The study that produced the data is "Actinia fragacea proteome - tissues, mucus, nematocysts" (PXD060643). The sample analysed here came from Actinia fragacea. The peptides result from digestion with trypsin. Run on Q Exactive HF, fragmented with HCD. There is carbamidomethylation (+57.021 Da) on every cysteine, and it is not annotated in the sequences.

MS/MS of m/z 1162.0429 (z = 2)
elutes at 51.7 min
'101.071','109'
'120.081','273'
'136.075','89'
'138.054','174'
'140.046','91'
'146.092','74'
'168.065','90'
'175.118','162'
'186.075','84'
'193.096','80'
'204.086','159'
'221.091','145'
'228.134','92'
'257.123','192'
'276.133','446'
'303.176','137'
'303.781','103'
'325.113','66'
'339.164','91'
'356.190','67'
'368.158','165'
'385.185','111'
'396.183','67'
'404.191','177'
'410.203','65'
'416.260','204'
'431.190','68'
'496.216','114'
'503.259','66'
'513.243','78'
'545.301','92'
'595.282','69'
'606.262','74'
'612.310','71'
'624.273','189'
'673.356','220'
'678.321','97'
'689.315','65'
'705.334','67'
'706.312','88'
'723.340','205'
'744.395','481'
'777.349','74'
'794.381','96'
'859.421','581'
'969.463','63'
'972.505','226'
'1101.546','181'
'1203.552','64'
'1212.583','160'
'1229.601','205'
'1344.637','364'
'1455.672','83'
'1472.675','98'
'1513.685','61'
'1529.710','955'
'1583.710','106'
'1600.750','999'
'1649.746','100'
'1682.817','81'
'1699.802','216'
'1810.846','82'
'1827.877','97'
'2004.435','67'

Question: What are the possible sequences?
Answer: GYFQQVAGQDQEIDAQELQR
ID confidence: 99%
Could also be: none found

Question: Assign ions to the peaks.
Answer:
101.071 imm. Q
120.081 imm. F
136.075 imm. Y
175.118 y_1
193.096 a_2
221.091 b_2
228.134 internal QV
257.123 internal QQ
276.133 internal FQ
303.176 y_2
356.190 internal QQV
368.158 b_3
404.191 internal FQQ
416.260 y_3
496.216 b_4
503.259 internal FQQV
545.301 y_4
606.262 b_5-H2O
624.273 b_5
673.356 y_5
705.334 b_6-H2O
706.312 b_6-NH3
723.340 b_6
744.395 y_6
777.349 b_7-NH3
794.381 b_7
859.421 y_7
969.463 y_17-H2O++
972.505 y_8
1101.546 y_9
1212.583 y_10-NH3
1229.601 y_10
1344.637 y_11
1455.672 y_12-NH3
1472.675 y_12
1529.710 y_13
1583.710 y_14-NH3
1600.750 y_14
1699.802 y_15
1810.846 y_16-NH3
1827.877 y_16